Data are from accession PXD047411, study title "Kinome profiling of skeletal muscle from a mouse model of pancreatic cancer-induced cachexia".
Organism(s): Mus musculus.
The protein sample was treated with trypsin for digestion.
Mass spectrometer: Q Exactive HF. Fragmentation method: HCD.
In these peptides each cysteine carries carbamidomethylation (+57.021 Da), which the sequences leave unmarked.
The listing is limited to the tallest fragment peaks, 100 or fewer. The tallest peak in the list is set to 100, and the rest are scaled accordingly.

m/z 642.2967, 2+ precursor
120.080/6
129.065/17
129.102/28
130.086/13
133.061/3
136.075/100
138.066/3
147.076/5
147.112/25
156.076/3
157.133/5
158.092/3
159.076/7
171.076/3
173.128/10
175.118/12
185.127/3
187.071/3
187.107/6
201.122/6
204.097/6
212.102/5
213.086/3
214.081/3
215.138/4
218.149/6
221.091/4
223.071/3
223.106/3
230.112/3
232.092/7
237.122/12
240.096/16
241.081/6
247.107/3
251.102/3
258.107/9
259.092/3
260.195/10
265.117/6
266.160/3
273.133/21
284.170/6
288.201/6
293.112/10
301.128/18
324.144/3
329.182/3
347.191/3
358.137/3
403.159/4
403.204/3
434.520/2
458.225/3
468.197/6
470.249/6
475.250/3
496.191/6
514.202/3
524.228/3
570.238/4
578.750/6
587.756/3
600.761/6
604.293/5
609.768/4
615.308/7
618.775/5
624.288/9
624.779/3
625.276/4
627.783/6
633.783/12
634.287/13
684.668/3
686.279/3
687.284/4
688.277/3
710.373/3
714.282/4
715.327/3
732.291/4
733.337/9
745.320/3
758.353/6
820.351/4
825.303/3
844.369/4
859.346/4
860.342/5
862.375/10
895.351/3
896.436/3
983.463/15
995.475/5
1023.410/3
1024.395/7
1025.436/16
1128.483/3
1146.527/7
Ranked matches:
#1 HYSADGTYELK (0.99)
PTMs: none; Chemical formula: C57H82N14O20; Monoisotopic mass: 1282.5830 Da; Precursor error: -3.2 ppm; Matched intensity: 40%; Bonds covered: 8 of 10; Measured neutral mass: 1282.579 Da
Peak assignments:
* 147.112 = y1
* 260.195 = y2
* 710.373 = y6
* 896.436 = y8
* 983.463 = y9
* 1146.527 = y10
* 301.128 = b2
* 732.291 = b7
* 895.351 = b8
* 1024.395 = b9
* 129.102 = y1-H2O
* 130.086 = y1-NH3
* 714.282 = b7-H2O
* 273.133 = a2
* 633.783 = precursor-NH3^2
* 136.075 = imm(Y)
* 634.287 = precursor-NH3^2 iso1